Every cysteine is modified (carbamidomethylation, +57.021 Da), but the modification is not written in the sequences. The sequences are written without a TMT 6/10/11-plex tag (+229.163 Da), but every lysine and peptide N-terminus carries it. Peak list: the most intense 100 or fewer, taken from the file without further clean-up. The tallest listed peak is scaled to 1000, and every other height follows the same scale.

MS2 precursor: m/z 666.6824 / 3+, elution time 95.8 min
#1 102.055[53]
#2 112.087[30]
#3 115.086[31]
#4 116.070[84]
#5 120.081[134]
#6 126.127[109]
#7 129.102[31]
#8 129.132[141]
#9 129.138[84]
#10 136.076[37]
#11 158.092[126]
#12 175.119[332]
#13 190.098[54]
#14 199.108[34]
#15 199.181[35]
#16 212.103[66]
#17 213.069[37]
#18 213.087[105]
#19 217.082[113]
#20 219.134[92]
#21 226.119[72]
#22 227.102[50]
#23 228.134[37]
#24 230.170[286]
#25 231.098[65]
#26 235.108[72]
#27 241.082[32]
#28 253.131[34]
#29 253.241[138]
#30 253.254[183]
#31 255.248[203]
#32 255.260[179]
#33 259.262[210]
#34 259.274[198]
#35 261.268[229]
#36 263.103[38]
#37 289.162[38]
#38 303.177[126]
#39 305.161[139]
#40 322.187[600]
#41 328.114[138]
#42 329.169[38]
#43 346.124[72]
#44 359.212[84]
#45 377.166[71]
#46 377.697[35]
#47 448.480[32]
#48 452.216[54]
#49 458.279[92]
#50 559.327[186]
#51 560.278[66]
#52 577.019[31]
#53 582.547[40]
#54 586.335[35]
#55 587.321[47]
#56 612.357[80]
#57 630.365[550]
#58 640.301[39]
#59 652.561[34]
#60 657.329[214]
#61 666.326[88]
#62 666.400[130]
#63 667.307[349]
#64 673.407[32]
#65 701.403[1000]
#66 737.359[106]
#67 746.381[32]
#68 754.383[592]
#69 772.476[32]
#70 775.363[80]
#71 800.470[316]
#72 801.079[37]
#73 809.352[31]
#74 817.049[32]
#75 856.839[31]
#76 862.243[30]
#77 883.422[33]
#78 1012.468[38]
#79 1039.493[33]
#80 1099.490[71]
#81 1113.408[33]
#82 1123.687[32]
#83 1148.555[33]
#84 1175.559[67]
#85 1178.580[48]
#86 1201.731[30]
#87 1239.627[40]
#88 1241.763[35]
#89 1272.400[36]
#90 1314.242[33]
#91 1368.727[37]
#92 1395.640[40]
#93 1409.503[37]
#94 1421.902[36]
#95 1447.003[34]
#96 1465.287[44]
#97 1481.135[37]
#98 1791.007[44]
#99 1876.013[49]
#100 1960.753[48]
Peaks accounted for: 175.119 y1, 303.177 y2, 560.278 y4, 657.329 y5, 329.169 y5(2+), 754.383 y6, 377.697 y6(2+), 883.422 y7, 1012.468 y8, 1099.490 y9, 359.212 b1, 458.279 b2, 559.327 b3, 630.365 b4, 701.403 b5, 800.470 b6, 158.092 y1-NH3, 640.301 y5-NH3, 737.359 y6-NH3, 612.357 b4-H2O, 673.407 a5, 772.476 a6, 199.108 int EP-CO, 217.082 int SE, 226.119 int PQ, 227.102 int EP, 328.114 int SEE-H2O, 346.124 int SEE, 452.216 int EPPQ, 102.055 imm(E), 112.087 imm(R-NH3), 230.170 whole tag, 126.127 reporter ion, 129.132 reporter ion, 129.138 reporter ion
Peptide candidates:
- EVTAAVVSEEPPQEQR: secure, 99%
Mods: only the fixed ones
Theoretical neutral mass: 1997.0268 Da
Mass error: -0.7 ppm
Explained intensity: 52%
From protein: Uncharacterized protein (MGAL_10B005827, A0A8B6F6R8)
Protein's organism: Mytilus galloprovincialis

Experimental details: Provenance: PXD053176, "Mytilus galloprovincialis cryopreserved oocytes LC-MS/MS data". Material from Mytilus galloprovincialis was analysed. Sample conditions: material: oocytes; multiplexed conditions: seawater control, DMSO 1.5 M, ethylene glycol 1.5 M, each cryoprotectant with flash freezing or monitored slow freezing; fraction: 1. Enzyme used for proteolysis: trypsin. The data come from LTQ Orbitrap Elite.